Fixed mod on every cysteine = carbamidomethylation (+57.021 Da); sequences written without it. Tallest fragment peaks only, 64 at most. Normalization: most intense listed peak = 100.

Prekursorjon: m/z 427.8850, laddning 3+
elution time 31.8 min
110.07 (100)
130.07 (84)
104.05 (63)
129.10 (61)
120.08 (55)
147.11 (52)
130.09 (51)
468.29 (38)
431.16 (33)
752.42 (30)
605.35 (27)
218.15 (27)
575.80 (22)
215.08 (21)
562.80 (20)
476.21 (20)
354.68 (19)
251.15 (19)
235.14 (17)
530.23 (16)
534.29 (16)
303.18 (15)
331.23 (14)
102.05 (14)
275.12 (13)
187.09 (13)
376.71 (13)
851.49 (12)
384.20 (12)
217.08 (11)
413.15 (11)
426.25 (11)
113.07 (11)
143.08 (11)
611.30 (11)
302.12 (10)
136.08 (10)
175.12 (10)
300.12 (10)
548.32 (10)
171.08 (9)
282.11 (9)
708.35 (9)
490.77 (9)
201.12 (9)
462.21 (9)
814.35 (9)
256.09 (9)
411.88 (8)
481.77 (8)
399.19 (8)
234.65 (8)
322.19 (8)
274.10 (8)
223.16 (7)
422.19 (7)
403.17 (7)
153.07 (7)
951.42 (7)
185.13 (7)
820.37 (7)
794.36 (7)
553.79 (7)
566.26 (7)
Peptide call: [Delta:H(2)C(2)]-MGSEVFHHLAK
Chance of being right: 0.85
Other contenders: something unlisted [0.15]
Calculated monoisotopic mass: 1280.6336 Da
Precursor mass error: -0.3 ppm
Intensity explained: 82%
Cleavages seen: 10 of 10
Residues the ladder does not order: none
Interpreted peaks:
102.05: E immonium
104.05: M immonium
110.07: H immonium
120.08: F immonium
129.10: y1-H2O
130.07: a1
130.09: y1-NH3
147.11: y1
185.13: int(LA)
187.09: a2
201.12: y2-NH3
215.08: b2
217.08: int(SE)
218.15: y2
223.16: int(HL-CO)
234.65: y4^2
251.15: int(HL)
256.09: int(GSE-H2O)
274.10: int(GSE)
275.12: int(HH)
302.12: b3
303.18: y5^2
322.19: int(HLA)
331.23: y3
376.71: y6^2
384.20: int(VFH)
403.17: a4
413.15: b4-H2O
422.19: int(FHH)
426.25: y7^2
431.16: b4
468.29: y4
476.21: b8^2
481.77: y8-H2O^2
490.77: y8^2
530.23: b5
534.29: y9^2
553.79: y10-H2O^2
562.80: y10^2
605.35: y5
752.42: y6
814.35: b7
851.49: y7
951.42: b8

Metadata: Digest: trypsin. Spectra were recorded on Orbitrap Exploris 480 using HCD fragmentation.